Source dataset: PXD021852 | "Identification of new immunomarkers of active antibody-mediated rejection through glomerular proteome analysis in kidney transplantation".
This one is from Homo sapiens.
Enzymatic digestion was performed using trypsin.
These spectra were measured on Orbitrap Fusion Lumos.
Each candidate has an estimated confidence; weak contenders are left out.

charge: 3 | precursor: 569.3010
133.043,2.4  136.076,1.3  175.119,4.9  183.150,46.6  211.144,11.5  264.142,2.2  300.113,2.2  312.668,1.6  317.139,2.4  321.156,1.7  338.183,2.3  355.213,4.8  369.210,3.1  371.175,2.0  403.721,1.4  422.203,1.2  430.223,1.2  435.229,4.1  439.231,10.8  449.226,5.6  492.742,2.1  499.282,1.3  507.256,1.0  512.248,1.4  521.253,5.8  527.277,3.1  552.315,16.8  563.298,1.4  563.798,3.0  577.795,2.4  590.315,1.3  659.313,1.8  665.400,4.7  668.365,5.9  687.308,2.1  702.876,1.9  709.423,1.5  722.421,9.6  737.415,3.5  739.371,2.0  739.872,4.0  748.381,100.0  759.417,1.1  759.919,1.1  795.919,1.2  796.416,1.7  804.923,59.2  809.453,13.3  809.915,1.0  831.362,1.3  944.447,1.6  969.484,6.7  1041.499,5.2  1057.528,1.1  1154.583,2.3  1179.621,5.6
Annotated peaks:
ion	m/z
y(1) +R	175.119
y(2) +Y	338.183
y(3) +T	439.231
y(4) +L	552.315
y(5) +L	665.400
y(6) +G	722.421
y(7) +S	809.453
y(8) +C(cam)	969.484
y(10) +PI	1179.621
y(10)²⁺	590.315
y(11)²⁺ +R	668.365
y(12)²⁺ +C(cam)	748.381
y(13)²⁺ +I	804.923
b(2) +PI	211.144
b(3) +C(cam)	371.175
b(4) +R	527.277
b(4)²⁺	264.142
b(5)²⁺ +P	312.668
b(6) +I	737.415
b(6)²⁺	369.210
b(7)²⁺ +C(cam)	449.226
b(8)²⁺ +S	492.742
b(9) +G	1041.499
b(9)²⁺	521.253
b(10) +L	1154.583
b(10)²⁺	577.795
y(2)-NH3	321.156
y(3)-NH3	422.203
y(12)-H2O²⁺	739.371
y(12)-NH3²⁺	739.872
y(13)-H2O²⁺	795.919
y(13)-NH3²⁺	796.416
b(9)-H2O²⁺	512.248
a(2)	183.150
a(4)	499.282
a(6)	709.423
prec-H2O³⁺	563.298
int C(cam)R	317.139
int IC(cam)R	430.223
imm(C(cam))	133.043
imm(Y)	136.076
Sequence: PIC(cam)RPIC(cam)SGLLTYR, very strong
PTMs: carbamidomethylation on C3 and carbamidomethylation on C7
Molecular formula: C74H124N22O20S2
Monoisotopic mass: 1704.8804 Da
Mass error: +0.5 ppm
Matched intensity: 92%
Bonds covered: 13 of 13
Protein's organism: Homo sapiens
Precursor neutral mass: 1704.881 Da